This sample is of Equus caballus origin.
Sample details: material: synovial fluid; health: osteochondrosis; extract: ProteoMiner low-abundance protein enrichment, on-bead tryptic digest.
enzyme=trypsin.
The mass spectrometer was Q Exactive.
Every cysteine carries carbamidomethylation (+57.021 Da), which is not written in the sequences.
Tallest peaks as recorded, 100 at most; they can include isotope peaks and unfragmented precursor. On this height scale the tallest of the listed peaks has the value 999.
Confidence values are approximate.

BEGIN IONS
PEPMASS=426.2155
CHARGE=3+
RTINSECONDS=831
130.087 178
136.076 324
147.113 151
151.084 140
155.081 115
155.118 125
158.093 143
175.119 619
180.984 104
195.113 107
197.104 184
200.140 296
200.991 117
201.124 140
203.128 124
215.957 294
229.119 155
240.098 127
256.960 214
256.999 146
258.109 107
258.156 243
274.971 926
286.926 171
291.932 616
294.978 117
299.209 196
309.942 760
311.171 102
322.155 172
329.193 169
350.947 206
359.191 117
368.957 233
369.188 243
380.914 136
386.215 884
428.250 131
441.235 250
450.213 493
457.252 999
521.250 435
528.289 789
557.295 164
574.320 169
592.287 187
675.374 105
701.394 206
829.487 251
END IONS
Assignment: AKVEEQAAQM[Oxidation]R (confidence 99%)
Modified residues: oxidation on M10 | Elemental formula: C51H89N17O19S | Error: +0.4 ppm | Source protein: Apolipoprotein E (APOE, F6VBP9) | Protein positions: 245-255 | Species: Equus caballus | Measured neutral mass: 1275.625 Da | Residues the ladder does not order: A1-K2
What each peak is:
158.09  y1-NH3
175.12  y1
200.14  b2
258.16  y2-CH4SO
299.21  b3
322.16  y2
386.22  y3-CH4SO
428.25  b4
450.21  y3
457.25  y4-CH4SO
521.25  y4
528.29  y5-CH4SO
557.30  b5
592.29  y5